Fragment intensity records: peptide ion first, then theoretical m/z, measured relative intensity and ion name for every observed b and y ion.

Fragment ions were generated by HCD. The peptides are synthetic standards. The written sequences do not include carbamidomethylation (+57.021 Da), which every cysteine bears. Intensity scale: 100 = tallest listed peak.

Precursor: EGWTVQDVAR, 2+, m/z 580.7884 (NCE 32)
175.119 10 y(1)
187.071 2 b(2)
246.156 11 y(2)
294.659 2 y(5)²⁺
344.193 2 y(6)²⁺
345.224 20 y(3)
373.151 6 b(3)
460.251 28 y(4)
474.198 5 b(4)
487.756 2 y(8)²⁺
588.310 100 y(5)
687.378 70 y(6)
788.426 90 y(7)
974.505 9 y(8)
1031.527 3 y(9)

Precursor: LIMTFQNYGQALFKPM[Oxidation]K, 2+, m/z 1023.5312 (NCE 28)
147.113 2 y(1)
227.175 30 b(2)
294.148 3 y(2)
358.216 8 b(3)
391.201 100 y(3)
459.264 13 b(4)
519.296 38 y(4)
606.332 8 b(5)
666.364 20 y(5)
720.869 10 y(12)²⁺
734.391 7 b(6)
779.448 14 y(6)
794.403 20 y(13)²⁺
844.927 30 y(14)²⁺
848.433 8 b(7)
850.486 15 y(7)
910.447 55 y(15)²⁺
950.478 2 b(16)²⁺
966.989 6 y(16)²⁺
978.544 7 y(8)
1011.497 12 b(8)
1035.566 38 y(9)
1196.577 6 b(10)
1198.629 18 y(10)
1267.614 10 b(11)
1312.672 28 y(11)
1380.698 7 b(12)
1440.730 17 y(12)
1527.766 4 b(13)
1587.799 9 y(13)
1688.846 2 y(14)
1819.887 2 y(15)

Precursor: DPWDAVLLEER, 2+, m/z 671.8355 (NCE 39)
175.119 53 y(1)
213.087 52 b(2)
304.162 63 y(2)
399.166 45 b(3)
433.204 18 y(3)
514.193 22 b(4)
546.288 36 y(4)
585.230 17 b(5)
659.372 70 y(5)
684.299 4 b(6)
758.441 51 y(6)
829.478 93 y(7)
944.505 100 y(8)
1130.584 47 y(9)

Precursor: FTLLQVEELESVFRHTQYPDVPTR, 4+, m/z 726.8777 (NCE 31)
175.119 16 y(1)
249.123 60 b(2)
342.687 15 y(6)²⁺
362.207 11 b(3)
373.219 18 y(3)
472.288 100 y(4)
475.292 7 b(4)
568.294 4 y(14)³⁺
587.315 8 y(5)
603.350 4 b(5)
607.302 5 y(10)²⁺
684.367 58 y(6)
686.693 3 b(17)³⁺
692.017 5 y(17)³⁺
702.419 3 b(6)
735.031 12 y(18)³⁺
758.886 29 y(12)²⁺
768.054 19 y(19)³⁺
808.421 18 y(13)²⁺
810.740 21 y(20)³⁺
811.741 8 b(20)³⁺
847.431 23 y(7)
848.434 38 y(21)³⁺
851.937 62 y(14)²⁺
886.129 16 y(22)³⁺
916.458 67 y(15)²⁺
919.812 5 y(23)³⁺
960.504 5 b(8)
965.507 3 b(16)²⁺
973.000 41 y(16)²⁺
975.489 8 y(8)
1029.536 7 b(17)²⁺
1037.521 45 y(17)²⁺
1073.588 3 b(9)
1076.537 5 y(9)
1102.043 77 y(18)²⁺
1151.577 60 y(19)²⁺
1213.596 6 y(10)
1215.606 17 y(20)²⁺
1217.108 8 b(20)²⁺

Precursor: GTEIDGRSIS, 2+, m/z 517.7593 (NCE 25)
106.050 10 y(1)
159.076 17 b(2)
219.134 2 y(2)
288.119 29 b(3)
317.661 2 y(6)²⁺
374.203 3 y(7)²⁺
401.203 7 b(4)
408.696 5 b(8)²⁺
438.725 6 y(8)²⁺
462.267 2 y(4)
465.238 5 b(9)²⁺
489.249 4 y(9)²⁺
516.230 4 b(5)
519.289 27 y(5)
634.315 100 y(6)
729.353 4 b(7)
747.400 60 y(7)
816.385 17 b(8)
876.442 31 y(8)
929.469 9 b(9)

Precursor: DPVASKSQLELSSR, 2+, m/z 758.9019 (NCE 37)
175.119 15 y(1)
213.087 41 b(2)
262.151 6 y(2)
312.155 44 b(3)
349.183 13 y(3)
383.193 21 b(4)
462.267 25 y(4)
470.225 7 b(5)
524.293 8 y(9)²⁺
567.809 6 y(10)²⁺
591.310 17 y(5)
603.328 11 y(11)²⁺
652.862 5 y(12)²⁺
701.388 22 y(13)²⁺
704.394 23 y(6)
832.452 23 y(7)
919.484 100 y(8)
1047.579 36 y(9)
1134.611 73 y(10)
1205.648 75 y(11)
1304.717 17 y(12)

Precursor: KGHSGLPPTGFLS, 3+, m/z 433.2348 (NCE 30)
106.050 78 y(1)
110.071 7 H immonium
186.124 1 b(2)
219.134 34 y(2)
234.122 2 b(5)²⁺
290.664 8 b(6)²⁺
323.183 4 b(3)
339.190 77 b(7)²⁺
387.716 17 b(8)²⁺
410.215 11 b(4)
438.240 20 b(9)²⁺
466.751 92 b(10)²⁺
540.285 38 b(11)²⁺
580.320 69 b(6)
596.827 4 b(12)²⁺
621.324 2 y(6)
677.373 12 b(7)
718.377 4 y(7)
875.473 6 b(9)
888.483 3 y(9)
932.495 100 b(10)
1079.563 19 b(11)

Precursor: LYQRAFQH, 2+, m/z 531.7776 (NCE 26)
156.077 70 y(1)
277.155 5 b(2)
284.135 5 y(2)
393.704 9 y(6)²⁺
431.204 3 y(3)
454.243 4 b(7)²⁺
475.236 12 y(7)²⁺
502.241 3 y(4)
561.314 3 b(4)
632.352 7 b(5)
658.342 6 y(5)
779.420 19 b(6)
786.401 22 y(6)
907.478 100 b(7)
949.464 4 y(7)

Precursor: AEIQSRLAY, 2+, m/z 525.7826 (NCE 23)
182.081 58 y(1)
201.087 81 b(2)
253.118 28 y(2)
314.171 25 b(3)
343.185 8 b(6)²⁺
366.202 5 y(3)
369.201 4 y(6)²⁺
399.727 20 b(7)²⁺
425.743 100 y(7)²⁺
435.246 41 b(8)²⁺
442.230 9 b(4)
490.264 4 y(8)²⁺
522.303 10 y(4)
529.262 3 b(5)
609.336 63 y(5)
685.363 17 b(6)
737.394 84 y(6)
798.447 31 b(7)
850.478 63 y(7)
869.484 53 b(8)
979.521 2 y(8)

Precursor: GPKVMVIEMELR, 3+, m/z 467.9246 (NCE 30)
175.119 17 y(1)
274.647 3 y(4)²⁺
283.176 9 b(3)
288.203 38 y(2)
382.245 10 b(4)
395.710 1 y(6)²⁺
417.246 29 y(3)
513.285 44 b(5)
548.286 72 y(4)
612.354 100 b(6)
677.329 99 y(5)
725.438 19 b(7)
790.413 24 y(6)
854.480 8 b(8)

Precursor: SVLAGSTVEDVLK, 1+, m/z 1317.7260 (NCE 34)
147.113 34 y(1)
187.108 55 b(2)
260.197 57 y(2)
300.192 100 b(3)
359.265 41 y(3)
371.229 43 b(4)
428.250 54 b(5)
474.292 79 y(4)
515.282 29 b(6)
603.335 90 y(5)
616.330 20 b(7)
702.403 51 y(6)
715.398 10 b(8)
803.451 38 y(7)
844.441 17 b(9)
890.483 18 y(8)
947.504 55 y(9)
959.468 52 b(10)
1018.542 39 y(10)
1058.536 10 b(11)
1131.626 30 y(11)

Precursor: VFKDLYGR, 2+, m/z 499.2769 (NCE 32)
175.119 10 y(1)
232.140 5 y(2)
247.144 9 b(2)
376.208 51 y(6)²⁺
395.204 12 y(3)
449.743 39 y(7)²⁺
490.266 7 b(4)
508.288 36 y(4)
603.350 3 b(5)
623.315 100 y(5)
751.410 78 y(6)
898.478 17 y(7)

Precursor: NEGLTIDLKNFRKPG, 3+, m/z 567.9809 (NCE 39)
173.092 50 y(2)
244.093 62 b(2)
301.114 25 b(3)
301.187 12 y(3)
359.703 4 y(6)²⁺
423.751 25 y(7)²⁺
457.288 15 y(4)
480.293 52 y(8)²⁺
537.806 42 y(9)²⁺
594.348 27 y(10)²⁺
604.357 31 y(5)
644.872 41 y(11)²⁺
701.378 18 b(12)²⁺
718.399 100 y(6)
729.925 24 y(13)²⁺
794.446 3 y(14)²⁺
846.494 53 y(7)
959.578 35 y(8)
1074.605 55 y(9)
1187.690 13 y(10)
1288.737 8 y(11)

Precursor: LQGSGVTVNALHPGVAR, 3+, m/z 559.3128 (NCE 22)
242.150 32 b(2)
299.171 3 b(3)
499.299 6 y(5)
567.823 12 y(11)²⁺
645.867 9 y(13)²⁺
689.383 9 y(14)²⁺
717.894 100 y(15)²⁺